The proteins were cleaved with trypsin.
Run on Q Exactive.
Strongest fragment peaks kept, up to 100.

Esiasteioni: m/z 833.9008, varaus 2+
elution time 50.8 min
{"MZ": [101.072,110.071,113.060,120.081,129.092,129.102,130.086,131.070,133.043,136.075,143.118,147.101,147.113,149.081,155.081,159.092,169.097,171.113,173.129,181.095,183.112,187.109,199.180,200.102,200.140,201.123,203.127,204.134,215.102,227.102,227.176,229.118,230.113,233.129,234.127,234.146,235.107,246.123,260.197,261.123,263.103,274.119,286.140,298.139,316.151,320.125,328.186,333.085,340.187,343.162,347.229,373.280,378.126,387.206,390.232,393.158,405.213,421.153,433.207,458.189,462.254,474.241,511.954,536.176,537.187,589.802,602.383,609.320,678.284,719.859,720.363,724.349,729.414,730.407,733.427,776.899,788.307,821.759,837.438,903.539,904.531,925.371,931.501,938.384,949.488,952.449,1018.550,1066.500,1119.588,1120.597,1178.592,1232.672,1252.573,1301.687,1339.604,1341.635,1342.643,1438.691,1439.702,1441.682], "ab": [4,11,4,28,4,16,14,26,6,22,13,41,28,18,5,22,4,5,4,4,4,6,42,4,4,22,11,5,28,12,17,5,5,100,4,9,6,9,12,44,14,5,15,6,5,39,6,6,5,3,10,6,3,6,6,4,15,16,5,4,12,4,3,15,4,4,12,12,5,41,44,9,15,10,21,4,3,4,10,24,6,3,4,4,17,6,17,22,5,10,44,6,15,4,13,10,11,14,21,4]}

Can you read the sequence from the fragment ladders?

For precursor m/z 833.9008 and charge 2+: neutral mass 1665.787 Da.

Reading the y ions from the C-terminus, with water plus a proton (19.018) as the start:
y1 147.113: +128.095 = K
y2 234.146: +87.033 = S
y3 347.229: +113.083 = L/I
y4 462.254: +115.025 = D
y5 609.320: +147.066 = F
y6 724.349: +115.029 = D
y7 837.438: +113.089 = L/I
y8 952.449: +115.011 = D
y9 1066.500: +114.051 = N
y10 1252.573: +186.073 = W
y11 1339.604: +87.031 = S
Final y -> MH+: 327.19 = an unread stretch

b ladder (N-terminus first), start = proton (1.007):
b2 215.102: +214.095 = a mass that would fit D + V
b3 328.186: +113.084 = L/I

Combined: [gap 214.095]LSWNDLDFDLSK. These steps give only the mass of each gap. L stands for leucine or isoleucine, which have the same mass.

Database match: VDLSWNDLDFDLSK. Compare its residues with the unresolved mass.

214.095 Da is VD, whose residues add up to 214.095.
Peptide mass: 1665.789 Da (calculated).

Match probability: 99%
Ions assigned:
120.081 → immonium F
129.102 → y1-H2O
130.086 → y1-NH3
147.113 → y1
159.092 → immonium W
187.109 → a2
215.102 → b2
234.146 → y2
328.186 → b3
347.229 → y3
462.254 → y4
609.320 → y5
724.349 → y6
837.438 → y7
952.449 → y8
1066.500 → y9
1252.573 → y10
1339.604 → y11
Likely interfering peptide: ILPYC(cam)DGIMTQLLK [z=2] - b2 227.176, y2 260.197, y3 373.280, y5 602.383, y6 733.427, y9 1018.550, y10 1178.592